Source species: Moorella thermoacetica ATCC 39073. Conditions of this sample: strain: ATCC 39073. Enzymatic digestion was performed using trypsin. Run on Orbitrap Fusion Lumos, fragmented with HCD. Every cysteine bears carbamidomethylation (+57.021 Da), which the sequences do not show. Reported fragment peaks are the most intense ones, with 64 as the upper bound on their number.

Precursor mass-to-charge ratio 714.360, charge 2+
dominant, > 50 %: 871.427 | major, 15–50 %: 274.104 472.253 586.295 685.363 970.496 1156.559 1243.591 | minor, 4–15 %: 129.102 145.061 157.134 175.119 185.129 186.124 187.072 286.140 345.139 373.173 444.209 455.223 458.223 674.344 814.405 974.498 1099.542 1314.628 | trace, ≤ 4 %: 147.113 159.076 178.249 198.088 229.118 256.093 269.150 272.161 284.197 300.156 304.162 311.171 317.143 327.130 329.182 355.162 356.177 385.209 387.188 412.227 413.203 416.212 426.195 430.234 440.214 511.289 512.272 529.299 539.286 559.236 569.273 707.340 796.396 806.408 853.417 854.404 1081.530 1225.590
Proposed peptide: IASGEVGEVNPAER
Confidence in the match: secure, 99%
Modifications: none; Monoisotopic mass: 1426.7052 Da; Cleavages seen: 12 of 13; Measured neutral mass: 1426.705 Da; Residues the ladder does not order: P11-A12
Fragment ions:
871.427 → y8
970.496 → y9
1243.591 → y12
685.363 → y6
274.104 → internal SGE
472.253 → y4
586.295 → y5
1156.559 → y11
185.129 → b2
157.134 → a2
814.405 → y7
175.119 → y1
1314.628 → y13
345.139 → internal ASGE
1099.542 → y10
286.140 → internal GEV
455.223 → y4-NH3
187.072 → internal GE
373.173 → internal SGEV
145.061 → internal SG
458.223 → b5
272.161 → b3
569.273 → y5-NH3
229.118 → internal EV
440.214 → b5-H2O
159.076 → internal AS
854.404 → y8-NH3
256.093 → internal SGE-H2O
853.417 → y8-H2O
1225.590 → y12-H2O
539.286 → b6-H2O
311.171 → b4-H2O
1081.530 → y10-H2O
385.209 → internal VGEV
796.396 → y7-H2O
304.162 → y2
329.182 → b4